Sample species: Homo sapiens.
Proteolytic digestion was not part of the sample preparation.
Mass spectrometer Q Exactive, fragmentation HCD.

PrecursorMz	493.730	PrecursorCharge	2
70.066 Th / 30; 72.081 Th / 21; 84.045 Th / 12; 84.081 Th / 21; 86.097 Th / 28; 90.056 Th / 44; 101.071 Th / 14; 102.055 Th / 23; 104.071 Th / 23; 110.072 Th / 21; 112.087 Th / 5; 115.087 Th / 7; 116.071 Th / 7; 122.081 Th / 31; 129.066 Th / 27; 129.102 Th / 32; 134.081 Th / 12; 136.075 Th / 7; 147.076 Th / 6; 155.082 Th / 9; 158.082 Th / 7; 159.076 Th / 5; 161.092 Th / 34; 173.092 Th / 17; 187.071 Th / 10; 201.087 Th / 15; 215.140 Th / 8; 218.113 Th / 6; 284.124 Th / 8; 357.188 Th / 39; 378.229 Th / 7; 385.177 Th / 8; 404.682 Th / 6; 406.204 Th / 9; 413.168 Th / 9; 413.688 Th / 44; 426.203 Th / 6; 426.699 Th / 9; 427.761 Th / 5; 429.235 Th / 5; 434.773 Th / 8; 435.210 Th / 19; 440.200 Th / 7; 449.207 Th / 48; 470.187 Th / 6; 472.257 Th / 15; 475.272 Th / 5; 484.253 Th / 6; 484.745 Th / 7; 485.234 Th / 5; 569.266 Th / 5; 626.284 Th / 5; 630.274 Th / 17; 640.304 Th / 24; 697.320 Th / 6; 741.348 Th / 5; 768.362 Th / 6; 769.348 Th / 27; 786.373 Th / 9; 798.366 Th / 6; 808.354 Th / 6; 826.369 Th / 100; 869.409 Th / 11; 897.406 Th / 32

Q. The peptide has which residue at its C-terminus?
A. A, that is, alanine.

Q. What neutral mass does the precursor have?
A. (m/z − 1.00728) × 2 = 985.445 Da.

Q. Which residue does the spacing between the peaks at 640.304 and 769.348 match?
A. Gap: 129.044 | Match: glutamate (E) | Residue mass: 129.043

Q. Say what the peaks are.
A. {"90.056": "y1", "161.092": "y2", "218.113": "y3", "630.274": "y7", "786.373": "y8", "201.087": "b2", "357.188": "b3", "640.304": "b6", "769.348": "b7", "385.177": "b7²⁺", "826.369": "b8", "413.688": "b8²⁺", "897.406": "b9", "449.207": "b9²⁺", "768.362": "y8-H2O", "808.354": "b8-H2O", "404.682": "b8-H2O²⁺", "440.200": "b9-H2O²⁺", "173.092": "a2", "741.348": "a7", "869.409": "a9", "101.071": "internal GA-CO", "129.066": "internal GA", "155.082": "internal PG", "159.076": "internal GE-CO", "187.071": "internal GE", "284.124": "internal PGE", "413.168": "internal PGEE", "470.187": "internal PGEEG", "70.066": "imm. P", "84.045": "imm. E-H2O", "102.055": "imm. E", "112.087": "imm. R-NH3"}

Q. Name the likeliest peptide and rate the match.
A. AERPGEEGAA
Match confidence: 99%

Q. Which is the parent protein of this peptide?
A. Protein FAM83D (FAM83D, Q9H4H8), residues 72 to 81.

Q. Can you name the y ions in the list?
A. y1, y2, y3, y7 and y8.

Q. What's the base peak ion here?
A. m/z 826.369, ion b8, the first 8 residues (AERPGEEG), charge 1+.